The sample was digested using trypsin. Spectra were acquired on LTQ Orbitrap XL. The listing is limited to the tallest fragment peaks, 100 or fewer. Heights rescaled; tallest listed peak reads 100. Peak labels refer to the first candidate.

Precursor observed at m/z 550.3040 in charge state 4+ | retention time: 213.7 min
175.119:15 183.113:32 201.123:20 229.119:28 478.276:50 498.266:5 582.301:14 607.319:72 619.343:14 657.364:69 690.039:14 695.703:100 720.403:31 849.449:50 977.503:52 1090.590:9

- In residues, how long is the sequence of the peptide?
  Residue count: 20.

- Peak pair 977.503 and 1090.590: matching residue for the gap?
  Measured gap 113.087 versus residue mass 113.084: a match to leucine or isoleucine (L/I).

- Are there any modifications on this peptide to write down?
  Yes - deamidation on N8.

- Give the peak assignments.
  - 175.119: y1
- 478.276: y4
- 607.319: y5
- 720.403: y6
- 849.449: y7
- 977.503: y8
- 1090.590: y9
- 657.364: y18^3+
- 695.703: y19^3+
- 229.119: b2
- 498.266: b10^2+
- 201.123: a2
- 582.301: internal-PVRGN(deam)G

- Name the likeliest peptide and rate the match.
  LDGPVRGN(deam)GKIIQELEGVFR
ID confidence: 0.85
Competing matches: something else (0.15)

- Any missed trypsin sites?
  Cleavage was missed after R6 and K10, for a total of 2.